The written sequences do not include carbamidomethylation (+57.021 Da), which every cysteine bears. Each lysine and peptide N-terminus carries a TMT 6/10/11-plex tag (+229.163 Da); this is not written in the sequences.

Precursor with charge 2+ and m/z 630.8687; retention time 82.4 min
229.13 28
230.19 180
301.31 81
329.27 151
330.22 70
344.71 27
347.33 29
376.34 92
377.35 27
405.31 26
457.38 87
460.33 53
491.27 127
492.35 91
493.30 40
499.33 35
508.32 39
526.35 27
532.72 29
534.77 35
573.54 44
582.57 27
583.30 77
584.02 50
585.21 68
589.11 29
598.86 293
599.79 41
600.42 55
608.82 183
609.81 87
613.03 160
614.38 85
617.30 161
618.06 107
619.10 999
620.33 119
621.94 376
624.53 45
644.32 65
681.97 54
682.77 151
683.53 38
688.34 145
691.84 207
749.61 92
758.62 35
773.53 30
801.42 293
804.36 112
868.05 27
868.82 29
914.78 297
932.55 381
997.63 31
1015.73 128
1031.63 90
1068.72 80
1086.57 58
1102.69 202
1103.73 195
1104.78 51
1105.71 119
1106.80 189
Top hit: VQCALLTAR
Chance of being right: 99%
Other possibilities: none found
PTMs: only the fixed ones; Chemical formula: C51[13C]4H98N15[15N]O15S; Share of listed intensity explained: 32%; Cleavages seen: 8 of 8; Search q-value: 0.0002
Annotated peaks:
932.55	y8
621.94	precursor-H2O++
801.42	b5
617.30	b3
329.27	b1
688.34	b4
1015.73	b7
804.36	y7
457.38	b2
301.31	a1
1068.72	b8-H2O
644.32	y6
1086.57	b8
600.42	b3-NH3
460.33	y4
997.63	b7-H2O
773.53	a5
347.33	y3
229.13	y2-NH3

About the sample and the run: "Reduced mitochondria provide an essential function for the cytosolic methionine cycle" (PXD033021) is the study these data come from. The analysed material came from Paratrimastix pyriformis. Sample conditions: material: cells; tmt channels: differential centrifugation subcellular fractions (LOPIT). Digestion protease: trypsin. Instrument = Orbitrap Fusion; fragmentation = CID. The fragment scans are low resolution (about ±0.5 m/z).